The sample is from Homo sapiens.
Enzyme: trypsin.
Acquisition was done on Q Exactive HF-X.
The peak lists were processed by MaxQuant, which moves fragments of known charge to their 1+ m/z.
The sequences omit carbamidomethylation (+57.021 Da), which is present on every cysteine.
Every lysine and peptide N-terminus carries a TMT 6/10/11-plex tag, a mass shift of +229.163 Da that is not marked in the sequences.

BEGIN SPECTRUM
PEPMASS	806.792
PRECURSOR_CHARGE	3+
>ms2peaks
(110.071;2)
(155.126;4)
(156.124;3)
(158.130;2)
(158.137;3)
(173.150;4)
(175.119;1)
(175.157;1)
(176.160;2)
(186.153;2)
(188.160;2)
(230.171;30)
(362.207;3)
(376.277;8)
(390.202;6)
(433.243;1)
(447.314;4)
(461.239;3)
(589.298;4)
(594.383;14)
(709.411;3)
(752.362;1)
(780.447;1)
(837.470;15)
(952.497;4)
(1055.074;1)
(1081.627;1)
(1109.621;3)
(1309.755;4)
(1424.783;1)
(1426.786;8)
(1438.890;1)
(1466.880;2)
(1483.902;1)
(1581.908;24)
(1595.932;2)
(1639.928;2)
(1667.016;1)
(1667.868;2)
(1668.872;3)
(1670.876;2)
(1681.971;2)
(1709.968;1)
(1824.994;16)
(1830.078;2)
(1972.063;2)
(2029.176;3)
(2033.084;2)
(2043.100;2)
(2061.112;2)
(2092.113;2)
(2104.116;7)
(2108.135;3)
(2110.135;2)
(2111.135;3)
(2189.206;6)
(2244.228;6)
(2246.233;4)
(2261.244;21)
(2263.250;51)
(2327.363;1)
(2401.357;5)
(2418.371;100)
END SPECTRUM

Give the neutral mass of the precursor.
Evaluating 3 × (m/z − 1.00728) gives 2417.354 Da.

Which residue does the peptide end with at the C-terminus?
K, that is, lysine.

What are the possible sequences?
CAQYKKDGADFAK
Conf.: 99%

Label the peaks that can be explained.
2418.371 precursor
230.171 cleaved tag
1581.908 b7
1824.994 b10
837.470 y6
594.383 y3
376.277 y1
390.202 b1
589.298 b3
1309.755 y8
952.497 y7
447.314 y2
362.207 a1
1109.621 b5
709.411 y4
2029.176 y12
461.239 b2
1466.880 b6
1830.078 y10
2043.100 b12
1972.063 b11
1681.971 a9
1667.016 y9
1709.968 b9
752.362 b4
1081.627 a5
433.243 a2
1438.890 a6
780.447 y5

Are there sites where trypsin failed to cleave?
2 missed: after K5 and K6.

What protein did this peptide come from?
Fructose-bisphosphate aldolase C (ALDOC, P09972), residues 135 to 147 (shared; other genes: 1).